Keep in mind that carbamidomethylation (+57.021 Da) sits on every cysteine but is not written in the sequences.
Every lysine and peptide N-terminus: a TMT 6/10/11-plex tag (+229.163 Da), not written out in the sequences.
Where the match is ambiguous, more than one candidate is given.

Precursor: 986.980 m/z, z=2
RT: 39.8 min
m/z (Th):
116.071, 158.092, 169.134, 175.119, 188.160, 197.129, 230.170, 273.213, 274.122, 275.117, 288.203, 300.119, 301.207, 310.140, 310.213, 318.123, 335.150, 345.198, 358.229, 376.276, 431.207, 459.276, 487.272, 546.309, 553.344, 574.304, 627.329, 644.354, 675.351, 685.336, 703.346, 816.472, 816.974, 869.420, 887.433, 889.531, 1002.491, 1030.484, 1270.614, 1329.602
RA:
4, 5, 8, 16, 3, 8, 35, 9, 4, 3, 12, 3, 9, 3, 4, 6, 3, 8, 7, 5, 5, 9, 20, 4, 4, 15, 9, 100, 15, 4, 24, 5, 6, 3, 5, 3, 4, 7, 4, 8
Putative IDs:
#1 AGESEPSE(+14.02)PSDPVLCR	probable, 90%
Chemical formula: C79[13C]4H134N21[15N]O31S | Theoretical neutral mass: 1971.9411 Da | Explained intensity: 87% | Bonds covered: 10 of 15 | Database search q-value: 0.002 | Species: Mus musculus | Observed mass: 1971.945 Da | Order not fixed by the main ion series: P6-S7, P9-D11, P12-L14
Fragment annotation: 158.092 = y1-NH3+; 169.134 = internal PV-CO; 175.119 = y1+; 197.129 = internal PV; 230.170 = cleaved tag; 273.213 = a1+; 274.122 = internal LC; 300.119 = internal PSD; 301.207 = b1+; 310.213 = internal PVL; 318.123 = y2-NH3+; 335.150 = y2+; 358.229 = b2+; 431.207 = y3-NH3+; 459.276 = a3+; 487.272 = b3+; 546.309 = a4+; 574.304 = b4+; 627.329 = y5-NH3+; 644.354 = y5+; 675.351 = a5+; 685.336 = b5-H2O+; 703.346 = b5+; 869.420 = b7-H2O+; 887.433 = b7+; 1002.491 = a8+; 1030.484 = b8+; 1270.614 = y11+; 1329.602 = b11+

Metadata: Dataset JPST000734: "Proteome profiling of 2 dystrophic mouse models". The analysed material came from Mus musculus. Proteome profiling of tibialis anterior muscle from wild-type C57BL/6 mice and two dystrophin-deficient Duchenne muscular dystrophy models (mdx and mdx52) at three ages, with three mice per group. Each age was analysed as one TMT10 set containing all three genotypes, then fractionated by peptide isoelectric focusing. Conditions of this sample: strain: C57BL/6 background; material: tibialis anterior muscle; health: mixed: healthy and Duchenne muscular dystrophy models; time: 16 weeks of age; multiplexed genotypes: wild type, mdx, mdx52 (3 mice each); fraction: IEF fraction 21. The proteins underwent trypsin digestion. Spectra were acquired by HCD fragmentation; the instrument was Q Exactive.